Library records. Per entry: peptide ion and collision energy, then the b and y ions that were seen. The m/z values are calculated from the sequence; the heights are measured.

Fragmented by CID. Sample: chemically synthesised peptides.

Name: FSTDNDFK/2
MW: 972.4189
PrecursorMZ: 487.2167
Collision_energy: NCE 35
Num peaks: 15
147.113 2 y1
235.108 28 b2
294.181 48 y2
336.155 1 b3
370.167 4 y6(2+)
409.208 2 y3
413.682 3 y7(2+)
451.182 8 b4
523.251 8 y4
565.225 1 b5
638.278 12 y5
680.252 37 b6
739.326 100 y6
826.358 21 y7
827.321 12 b7

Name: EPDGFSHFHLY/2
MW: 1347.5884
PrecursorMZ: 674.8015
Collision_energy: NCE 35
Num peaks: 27
227.103 1 b2
295.165 48 y2
342.130 3 b3
358.679 1 y5(2+)
399.151 5 b4
402.195 2 y6(2+)
432.224 17 y3
459.193 1 b8(2+)
475.730 3 y7(2+)
504.240 45 y8(2+)
527.722 19 b9(2+)
546.219 4 b5
561.754 67 y9(2+)
579.293 28 y4
584.265 100 b10(2+)
610.280 50 y10(2+)
633.251 2 b6
716.352 18 y5
770.310 6 b7
803.383 49 y6
917.379 5 b8
950.452 4 y7
1007.473 18 y8
1054.438 10 b9
1122.500 5 y9
1167.522 4 b10
1219.553 1 y10

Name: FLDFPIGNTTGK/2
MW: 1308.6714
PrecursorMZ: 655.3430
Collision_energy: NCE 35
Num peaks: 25
204.134 1 y2
261.160 11 b2
289.151 1 y6(2+)
305.182 1 y3
376.187 32 b3
394.219 5 y8(2+)
406.230 2 y4
467.753 4 y9(2+)
520.273 2 y5
523.255 19 b4
525.267 2 y10(2+)
577.294 11 y6
581.809 2 y11(2+)
620.308 7 b5
690.378 6 y7
733.392 9 b6
787.431 100 y8
790.413 3 b7
904.456 1 b8
934.499 21 y9
1005.504 1 b9
1049.526 40 y10
1106.552 2 b10
1162.610 1 y11
1163.573 2 b11

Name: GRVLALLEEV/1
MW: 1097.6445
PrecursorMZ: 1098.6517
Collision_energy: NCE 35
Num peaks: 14
313.198 1 b3
376.171 1 y3
426.282 3 b4
489.255 1 y4
497.319 8 b5
602.340 1 y5
610.404 13 b6
673.377 1 y6
723.488 18 b7
786.461 2 y7
852.530 100 b8
885.529 1 y8
981.573 78 b9
1041.630 3 y9

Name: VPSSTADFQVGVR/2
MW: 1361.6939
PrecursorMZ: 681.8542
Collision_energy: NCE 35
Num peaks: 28
197.128 1 b2
274.187 1 y2
284.160 2 b3
331.209 11 y3
353.206 2 y6(2+)
371.193 2 b4
430.277 8 y4
446.238 1 y8(2+)
472.240 3 b5
496.762 1 y9(2+)
540.278 1 y10(2+)
543.277 3 b6
558.336 7 y5
583.794 1 y11(2+)
632.320 100 y12(2+)
658.304 13 b7
705.404 21 y6
805.373 2 b8
820.431 24 y7
891.468 25 y8
933.431 3 b9
992.516 14 y9
1032.500 4 b10
1079.548 11 y10
1089.521 1 b11
1166.580 22 y11
1188.589 3 b12
1263.633 1 y12